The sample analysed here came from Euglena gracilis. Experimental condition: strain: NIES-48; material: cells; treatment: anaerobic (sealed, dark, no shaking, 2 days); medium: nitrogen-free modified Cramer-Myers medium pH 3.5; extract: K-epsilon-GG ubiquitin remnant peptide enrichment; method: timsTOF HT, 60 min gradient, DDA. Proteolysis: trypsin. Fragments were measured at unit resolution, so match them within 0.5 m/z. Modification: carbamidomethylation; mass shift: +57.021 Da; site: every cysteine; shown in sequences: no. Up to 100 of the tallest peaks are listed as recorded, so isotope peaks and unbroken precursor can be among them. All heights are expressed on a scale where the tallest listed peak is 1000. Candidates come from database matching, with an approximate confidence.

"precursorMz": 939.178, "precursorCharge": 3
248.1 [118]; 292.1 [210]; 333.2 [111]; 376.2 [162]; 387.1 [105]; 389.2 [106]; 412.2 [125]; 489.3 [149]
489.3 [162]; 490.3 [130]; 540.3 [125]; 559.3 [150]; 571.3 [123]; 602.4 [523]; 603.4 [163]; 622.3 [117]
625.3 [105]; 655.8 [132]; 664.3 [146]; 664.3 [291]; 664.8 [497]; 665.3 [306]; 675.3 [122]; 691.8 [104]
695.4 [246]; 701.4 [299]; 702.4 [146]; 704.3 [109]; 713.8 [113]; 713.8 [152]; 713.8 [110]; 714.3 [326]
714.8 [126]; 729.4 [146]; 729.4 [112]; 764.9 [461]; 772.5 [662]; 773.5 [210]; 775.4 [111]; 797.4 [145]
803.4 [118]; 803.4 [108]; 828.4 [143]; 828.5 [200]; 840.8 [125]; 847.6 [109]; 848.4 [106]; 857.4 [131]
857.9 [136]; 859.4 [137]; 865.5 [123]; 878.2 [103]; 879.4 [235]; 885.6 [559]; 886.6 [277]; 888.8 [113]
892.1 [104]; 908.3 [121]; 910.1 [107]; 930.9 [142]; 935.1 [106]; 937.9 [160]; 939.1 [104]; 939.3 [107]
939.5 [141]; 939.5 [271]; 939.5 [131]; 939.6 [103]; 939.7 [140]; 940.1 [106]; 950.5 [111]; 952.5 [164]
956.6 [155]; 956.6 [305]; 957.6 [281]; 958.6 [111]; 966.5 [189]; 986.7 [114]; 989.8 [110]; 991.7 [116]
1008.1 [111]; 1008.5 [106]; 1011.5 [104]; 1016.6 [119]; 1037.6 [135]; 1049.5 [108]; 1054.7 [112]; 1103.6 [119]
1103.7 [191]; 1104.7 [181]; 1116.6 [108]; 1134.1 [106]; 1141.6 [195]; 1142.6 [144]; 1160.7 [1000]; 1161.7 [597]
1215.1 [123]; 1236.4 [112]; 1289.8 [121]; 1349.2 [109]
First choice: VVGFHYVGPNAGEVTQGFALAVILGATK
ID confidence: very high, 99%
Molecular formula: C131H203N33O36; Theoretical neutral mass: 2814.5068 Da; Explained intensity: 45%; From protein: thioredoxin-disulfide reductase (NADPH) (ntr2, W8VZ54); Location: 431-458
Fragment annotation: 1160.7 y12; 772.5 y8; 1161.7 y12 isotope; 885.6 y9; 602.4 y6; 664.8 b13²⁺; 764.9 b15²⁺; 714.3 b14²⁺; 956.6 y10; 701.4 y7; 886.6 y9 isotope; 695.4 y14²⁺; 773.5 y8 isotope; 828.5 b16²⁺; 1141.6 b11; 1103.7 y11; 603.4 y6 isotope; 489.3 y5; 376.2 y4; 702.4 y7 isotope; 1142.6 b11 isotope; 930.9 b18²⁺ or y19²⁺; 859.4 b8; 540.3 b5; 571.3 b11²⁺; 675.3 a6; 248.1 y2